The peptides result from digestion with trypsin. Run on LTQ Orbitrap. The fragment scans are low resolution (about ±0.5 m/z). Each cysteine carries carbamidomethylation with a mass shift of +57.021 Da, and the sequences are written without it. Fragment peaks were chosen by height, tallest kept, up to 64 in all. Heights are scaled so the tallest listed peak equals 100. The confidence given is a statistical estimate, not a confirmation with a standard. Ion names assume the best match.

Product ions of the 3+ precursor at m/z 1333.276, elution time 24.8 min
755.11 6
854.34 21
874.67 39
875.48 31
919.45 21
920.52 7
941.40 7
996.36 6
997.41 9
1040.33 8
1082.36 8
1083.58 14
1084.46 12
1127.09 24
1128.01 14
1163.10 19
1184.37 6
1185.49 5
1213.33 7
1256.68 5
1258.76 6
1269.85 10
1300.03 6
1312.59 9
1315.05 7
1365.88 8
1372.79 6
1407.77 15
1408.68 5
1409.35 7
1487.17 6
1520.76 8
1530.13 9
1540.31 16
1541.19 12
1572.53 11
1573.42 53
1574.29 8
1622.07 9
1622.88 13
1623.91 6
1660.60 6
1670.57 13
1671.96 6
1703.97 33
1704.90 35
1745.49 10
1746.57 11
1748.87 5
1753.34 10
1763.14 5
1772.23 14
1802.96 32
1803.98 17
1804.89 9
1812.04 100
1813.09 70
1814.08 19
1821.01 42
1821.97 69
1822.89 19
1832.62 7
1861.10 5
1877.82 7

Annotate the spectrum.
m/z 755.11: b_6
m/z 854.34: b_7
m/z 874.67: y_16^2+
m/z 919.45: y_8
m/z 920.52: y_8 iso1
m/z 941.40: b_8
m/z 996.36: y_18^2+
m/z 1082.36: y_9
m/z 1083.58: y_20^2+
m/z 1127.09: y_21^2+
m/z 1184.37: b_10
m/z 1185.49: b_10 iso1
m/z 1213.33: y_23^2+
m/z 1256.68: y_24^2+
m/z 1312.59: b_11
m/z 1365.88: b_26^2+
m/z 1407.77: y_27^2+
m/z 1540.31: b_29^2+
m/z 1572.53: y_30^2+
m/z 1622.07: y_31^2+
m/z 1670.57: b_31^2+
m/z 1703.97: y_32^2+
m/z 1753.34: y_33^2+
m/z 1812.04: b_34-H2O^2+
m/z 1821.01: b_34^2+
m/z 1832.62: b_17

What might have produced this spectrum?
YLDTVYVSGWQSSSTASSSDEPGPDLADYPYTTVPNK (0.99)

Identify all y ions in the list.
y8, y9, y16, y18, y20, y21, y23, y24, y27, y30, y31, y32 and y33.

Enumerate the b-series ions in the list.
b6, b7, b8, b10, b11, b17, b26, b29, b31 and b34.